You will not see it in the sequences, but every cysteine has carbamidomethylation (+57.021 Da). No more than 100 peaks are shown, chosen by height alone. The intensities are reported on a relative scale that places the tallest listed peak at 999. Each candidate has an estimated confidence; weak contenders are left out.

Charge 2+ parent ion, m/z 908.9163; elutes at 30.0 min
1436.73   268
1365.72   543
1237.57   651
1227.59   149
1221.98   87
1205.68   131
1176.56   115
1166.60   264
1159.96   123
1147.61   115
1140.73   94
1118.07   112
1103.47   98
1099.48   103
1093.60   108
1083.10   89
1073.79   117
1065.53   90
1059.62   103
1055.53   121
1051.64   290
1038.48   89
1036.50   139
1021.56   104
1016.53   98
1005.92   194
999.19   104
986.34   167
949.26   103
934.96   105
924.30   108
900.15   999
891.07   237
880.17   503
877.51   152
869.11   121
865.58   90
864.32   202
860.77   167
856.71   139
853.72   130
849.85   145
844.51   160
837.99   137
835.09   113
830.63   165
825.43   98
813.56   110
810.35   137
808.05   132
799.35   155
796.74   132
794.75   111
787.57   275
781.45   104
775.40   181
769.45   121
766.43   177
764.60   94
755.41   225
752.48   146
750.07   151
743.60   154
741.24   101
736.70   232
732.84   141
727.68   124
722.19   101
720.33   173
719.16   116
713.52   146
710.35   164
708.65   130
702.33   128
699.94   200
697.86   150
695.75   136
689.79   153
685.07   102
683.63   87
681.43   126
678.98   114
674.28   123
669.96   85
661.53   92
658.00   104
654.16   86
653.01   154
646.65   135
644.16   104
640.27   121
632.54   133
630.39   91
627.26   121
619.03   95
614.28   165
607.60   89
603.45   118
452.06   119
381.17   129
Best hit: ENHAKADSSVSQEQMR - 0.99
Calculated monoisotopic mass: 1815.8170 Da; Mass error: +0.6 ppm; Bonds covered: 7 of 15; Precursor neutral mass: 1815.818 Da
Fragment matches:
- b3, 381.17
- b7, 766.43
- y14^2, 787.57
- y7, 877.51
- prec-18^2, 900.15
- b10-18, 1021.56
- y9, 1051.64
- y10, 1166.60
- y11, 1237.57
- y12, 1365.72
- y13, 1436.73

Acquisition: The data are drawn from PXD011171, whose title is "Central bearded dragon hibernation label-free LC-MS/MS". Organism(s): Pogona vitticeps. The protease used was trypsin. The instrument used was Orbitrap Fusion Lumos. Fragments were measured at unit resolution, so match them within 0.5 m/z.